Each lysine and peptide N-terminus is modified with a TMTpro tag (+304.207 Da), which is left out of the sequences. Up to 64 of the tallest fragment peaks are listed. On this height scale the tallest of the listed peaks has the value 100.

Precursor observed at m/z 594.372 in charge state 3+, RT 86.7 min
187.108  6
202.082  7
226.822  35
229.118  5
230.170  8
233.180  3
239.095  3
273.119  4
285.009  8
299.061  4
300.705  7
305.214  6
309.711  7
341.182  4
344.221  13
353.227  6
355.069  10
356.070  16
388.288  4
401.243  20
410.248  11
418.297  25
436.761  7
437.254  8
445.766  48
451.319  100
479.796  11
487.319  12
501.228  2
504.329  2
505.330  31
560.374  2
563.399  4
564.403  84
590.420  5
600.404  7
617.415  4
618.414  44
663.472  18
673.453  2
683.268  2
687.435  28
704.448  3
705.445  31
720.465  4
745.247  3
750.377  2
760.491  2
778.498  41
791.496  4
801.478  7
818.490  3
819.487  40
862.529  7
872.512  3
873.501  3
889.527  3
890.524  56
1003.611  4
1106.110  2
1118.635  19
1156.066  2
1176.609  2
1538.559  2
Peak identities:
202.082 int SN
229.118 int ID
273.119 int SNA
305.214 tag ion
418.297 b(1)
451.319 y(1)
487.319 b(2)-H2O
505.330 b(2)
564.403 y(2)
590.420 a(3)
600.404 b(3)-H2O
618.414 b(3)
663.472 y(3)
687.435 b(4)-H2O
705.445 b(4)
760.491 y(4)-H2O
778.498 y(4)
791.496 a(5)
801.478 b(5)-H2O
819.487 b(5)
862.529 a(6)
872.512 b(6)-H2O
873.501 b(6)-NH3
890.524 b(6)
1003.611 b(7)
1118.635 b(8)
Likeliest peptide: ISLSNAIDVLK (very strong, 99%)
Modifications: only the fixed ones
Formula: C68[13C]14H143N15[15N]4O23
Calculated monoisotopic mass: 1780.0955 Da
Backbone bonds with an ion: 10 of 10
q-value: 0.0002
Source protein: 3-hydroxy-3-methylglutaryl coenzyme A reductase (Bd1627, Q6MMK1)
Measured neutral mass: 1780.094 Da

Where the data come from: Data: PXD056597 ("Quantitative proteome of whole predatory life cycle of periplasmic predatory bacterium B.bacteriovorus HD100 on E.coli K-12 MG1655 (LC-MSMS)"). The biological source of the sample is Bdellovibrio bacteriovorus HD100. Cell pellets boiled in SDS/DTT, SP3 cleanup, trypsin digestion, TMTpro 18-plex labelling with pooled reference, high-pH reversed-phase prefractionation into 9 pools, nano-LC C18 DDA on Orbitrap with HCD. Sample details: strain: HD100 and K-12 MG1655; material: cell pellet; genotype: wild type; medium: Ca/HEPES buffer. Digest: trypsin. The instrument was Orbitrap Fusion Lumos.